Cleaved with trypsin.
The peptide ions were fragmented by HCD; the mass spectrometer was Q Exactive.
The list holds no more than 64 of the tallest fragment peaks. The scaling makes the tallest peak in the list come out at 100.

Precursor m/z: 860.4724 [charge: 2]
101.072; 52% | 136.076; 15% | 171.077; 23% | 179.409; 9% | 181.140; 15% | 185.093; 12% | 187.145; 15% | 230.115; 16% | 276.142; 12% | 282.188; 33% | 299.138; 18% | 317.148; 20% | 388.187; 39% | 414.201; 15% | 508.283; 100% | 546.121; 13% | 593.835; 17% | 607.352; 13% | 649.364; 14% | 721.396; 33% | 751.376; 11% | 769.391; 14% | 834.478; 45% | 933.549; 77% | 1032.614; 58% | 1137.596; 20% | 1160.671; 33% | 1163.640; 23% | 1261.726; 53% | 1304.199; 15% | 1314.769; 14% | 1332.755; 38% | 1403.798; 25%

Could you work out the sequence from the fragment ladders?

Converting the precursor at m/z 860.4724 (2+) to neutral mass gives 1718.930 Da.

With water plus a proton (19.018) as the starting point, the y ladder from the C-terminus reads:
y1 181.140: +162.122 = R(+6.02)
y2 282.188: +101.048 = T
y4 508.283: +226.095 = a gap that may be E + P (this step gives no order)
y5 607.352: +99.069 = V
y6 721.396: +114.044 = N
y7 834.478: +113.082 = L/I
y8 933.549: +99.071 = V
y9 1032.614: +99.065 = V
y10 1160.671: +128.057 = Q
y11 1261.726: +101.055 = T
y12 1332.755: +71.029 = A
y13 1403.798: +71.043 = A
Last y -> MH+ (whole peptide): 316.14 = a gap, left open

b series | from N-terminus | start H+ (1.007):
b? 317.148: +316.141 = a gap, left open
b? 388.187: +71.039 = A

Result: [316.141]AATQVVLNV[226.095]TR(+6.02), incomplete where a mass is shown. Read L as L or I.

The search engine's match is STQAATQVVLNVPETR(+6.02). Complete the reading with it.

The gap of 316.141 is STQ, calculated 316.138.
The gap of 226.095 is PE, calculated 226.095.
Peptide mass: 1718.926 Da (calculated).

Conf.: 0.99
Annotated peaks:
101.072 immonium Q
171.077 b2-H2O
181.140 y1
230.115 internal TQ
282.188 y2
299.138 b3-H2O
317.148 b3
388.187 b4
508.283 y4
607.352 y5
721.396 y6
769.391 b8-H2O
834.478 y7
933.549 y8
1032.614 y9
1160.671 y10
1261.726 y11
1332.755 y12
1403.798 y13